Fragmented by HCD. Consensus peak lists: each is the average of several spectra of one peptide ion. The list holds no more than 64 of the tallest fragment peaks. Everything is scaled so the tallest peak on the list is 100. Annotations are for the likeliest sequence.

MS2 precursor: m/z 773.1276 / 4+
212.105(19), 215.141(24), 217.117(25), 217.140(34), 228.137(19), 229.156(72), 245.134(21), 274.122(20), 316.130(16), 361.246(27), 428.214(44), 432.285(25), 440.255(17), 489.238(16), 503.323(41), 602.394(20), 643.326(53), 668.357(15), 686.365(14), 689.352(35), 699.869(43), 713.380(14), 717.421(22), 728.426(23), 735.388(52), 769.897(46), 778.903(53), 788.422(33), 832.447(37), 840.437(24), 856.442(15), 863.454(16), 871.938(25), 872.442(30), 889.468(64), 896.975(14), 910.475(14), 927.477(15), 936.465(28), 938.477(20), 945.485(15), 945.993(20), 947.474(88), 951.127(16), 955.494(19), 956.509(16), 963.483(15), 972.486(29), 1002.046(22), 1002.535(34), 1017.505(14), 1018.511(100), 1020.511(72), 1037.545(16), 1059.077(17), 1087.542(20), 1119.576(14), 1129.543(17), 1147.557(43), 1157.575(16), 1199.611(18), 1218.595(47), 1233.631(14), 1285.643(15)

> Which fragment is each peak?
int. TI 215.14; int. SW 274.12; int. WE 316.13; y3 361.25; y4 432.29; y5 503.32; y6 602.39; b11^2+ 643.33; b12^2+ 699.87; y7 717.42; b13^2+ 735.39; b14-H2O^2+ 769.90; b14^2+ 778.90; y8 832.45; b7 856.44; b15^2+ 871.94; b15^2+ isotope 872.44; b16^2+ 936.47; b8-NH3 938.48; y9 947.47; y10 1018.51; b20^2+ 1129.54; y11 1147.56; y12 1218.60; b11 1285.64

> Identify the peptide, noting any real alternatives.
  ALKDYQHVMAQLASWEAEADDDVAATIK | 0.99

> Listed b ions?
b7, b11, b12, b13, b14, b15, b16 and b20.